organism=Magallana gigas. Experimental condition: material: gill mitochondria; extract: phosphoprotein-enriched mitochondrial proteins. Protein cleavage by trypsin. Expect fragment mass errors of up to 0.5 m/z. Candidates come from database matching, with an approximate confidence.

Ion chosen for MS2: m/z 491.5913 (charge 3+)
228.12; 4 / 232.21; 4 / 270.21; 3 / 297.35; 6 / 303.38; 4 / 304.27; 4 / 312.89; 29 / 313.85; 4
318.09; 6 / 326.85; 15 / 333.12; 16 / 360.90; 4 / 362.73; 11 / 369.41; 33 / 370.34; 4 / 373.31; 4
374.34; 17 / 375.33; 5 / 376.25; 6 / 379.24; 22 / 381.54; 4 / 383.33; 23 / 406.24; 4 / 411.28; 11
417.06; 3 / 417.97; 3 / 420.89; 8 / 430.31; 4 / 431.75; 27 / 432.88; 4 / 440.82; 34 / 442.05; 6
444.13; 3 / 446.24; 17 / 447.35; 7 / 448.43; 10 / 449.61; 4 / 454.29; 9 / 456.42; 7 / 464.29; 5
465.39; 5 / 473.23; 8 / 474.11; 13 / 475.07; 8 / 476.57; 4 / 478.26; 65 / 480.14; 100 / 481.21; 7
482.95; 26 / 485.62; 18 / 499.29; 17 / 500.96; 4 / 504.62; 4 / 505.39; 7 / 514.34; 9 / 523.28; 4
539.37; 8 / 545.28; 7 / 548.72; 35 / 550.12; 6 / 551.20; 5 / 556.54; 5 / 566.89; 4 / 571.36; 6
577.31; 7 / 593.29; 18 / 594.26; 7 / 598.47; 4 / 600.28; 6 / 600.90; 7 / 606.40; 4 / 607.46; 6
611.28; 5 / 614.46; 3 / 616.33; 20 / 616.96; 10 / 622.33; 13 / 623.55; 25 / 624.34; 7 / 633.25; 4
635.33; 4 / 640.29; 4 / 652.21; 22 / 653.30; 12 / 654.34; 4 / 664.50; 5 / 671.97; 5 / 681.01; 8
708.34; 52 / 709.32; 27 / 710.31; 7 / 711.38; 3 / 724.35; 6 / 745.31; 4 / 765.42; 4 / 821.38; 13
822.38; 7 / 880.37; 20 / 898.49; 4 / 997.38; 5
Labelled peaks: y3 +ADK = 333.12, y4 +L = 446.24, y5 +F = 593.29, y6 +D = 708.34, y7 +L = 821.38, y7++ = 411.28, y10++ +HQI = 600.28, b5 = 652.21, b5++ = 326.85, b6 +L = 765.42, b6++ = 383.33, b7 +D = 880.37, b7++ = 440.82, b8++ +F = 514.34, b6-H2O++ = 374.34, b7-H2O++ = 431.75, prec-H2O+++ = 485.62, y5 13C = 594.26, b5 13C = 653.30, y6 13C = 709.32, y7 13C = 822.38
ID: C[+57.0215]IHQILDFLADK
Reliability: confident, 99%
Precursor mass error: +1.9 ppm | Explained intensity: 33% | Bond coverage: 6 of 11 | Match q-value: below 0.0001 | Source protein: Uncharacterized protein (A0A8W8IGH8) | Protein's organism: Magallana gigas | Measured neutral mass: 1471.752 Da | Residues the ladder does not order: C1-I2, H3-I5, A10-K12